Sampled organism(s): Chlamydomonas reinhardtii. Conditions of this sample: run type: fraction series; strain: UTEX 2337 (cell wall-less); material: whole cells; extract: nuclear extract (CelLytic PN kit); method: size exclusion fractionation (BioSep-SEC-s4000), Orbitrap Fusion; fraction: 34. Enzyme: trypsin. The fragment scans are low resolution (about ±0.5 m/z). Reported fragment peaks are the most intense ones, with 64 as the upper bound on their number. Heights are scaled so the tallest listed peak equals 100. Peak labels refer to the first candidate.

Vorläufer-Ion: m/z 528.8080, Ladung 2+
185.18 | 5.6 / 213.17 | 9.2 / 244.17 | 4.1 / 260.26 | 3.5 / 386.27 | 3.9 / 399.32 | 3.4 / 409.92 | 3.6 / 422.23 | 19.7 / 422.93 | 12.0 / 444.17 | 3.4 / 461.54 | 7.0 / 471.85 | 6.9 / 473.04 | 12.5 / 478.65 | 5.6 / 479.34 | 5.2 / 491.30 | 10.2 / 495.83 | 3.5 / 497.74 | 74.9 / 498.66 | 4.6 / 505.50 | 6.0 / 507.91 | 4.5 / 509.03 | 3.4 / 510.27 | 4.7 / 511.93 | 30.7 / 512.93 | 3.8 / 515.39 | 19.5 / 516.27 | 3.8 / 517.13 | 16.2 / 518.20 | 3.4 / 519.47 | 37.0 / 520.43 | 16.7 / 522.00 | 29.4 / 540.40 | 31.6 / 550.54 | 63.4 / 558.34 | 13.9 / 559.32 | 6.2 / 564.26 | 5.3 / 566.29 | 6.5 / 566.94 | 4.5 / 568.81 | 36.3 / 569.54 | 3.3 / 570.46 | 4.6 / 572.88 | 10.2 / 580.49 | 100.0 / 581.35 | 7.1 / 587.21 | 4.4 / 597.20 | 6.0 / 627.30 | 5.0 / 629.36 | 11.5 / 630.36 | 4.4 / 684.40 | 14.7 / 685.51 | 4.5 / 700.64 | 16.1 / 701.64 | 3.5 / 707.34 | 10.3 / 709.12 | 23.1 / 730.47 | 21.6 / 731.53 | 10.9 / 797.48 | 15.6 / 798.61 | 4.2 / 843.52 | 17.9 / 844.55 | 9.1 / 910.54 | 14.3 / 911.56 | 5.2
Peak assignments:
  260.26 y2
  519.47 precursor-H2O²⁺
  570.46 b5
  684.40 b6
  685.51 b6 isotope
  730.47 y6
  731.53 y6 isotope
  797.48 b7
  798.61 b7 isotope
  910.54 b8
  911.56 b8 isotope
Peptide: RAVENNLLK
Confidence: 0.90
Modified residues: none; Elemental formula: C45H81N15O14; Precursor mass error: -6.9 ppm; Backbone bonds with an ion: 5 of 8; Protein match: Uncharacterized protein (CHLRE_02g099150v5, A8I1Y7); Organism: Chlamydomonas reinhardtii; Neutral mass: 1055.601 Da; Order not fixed by the main ion series: R1-V3, E4-N5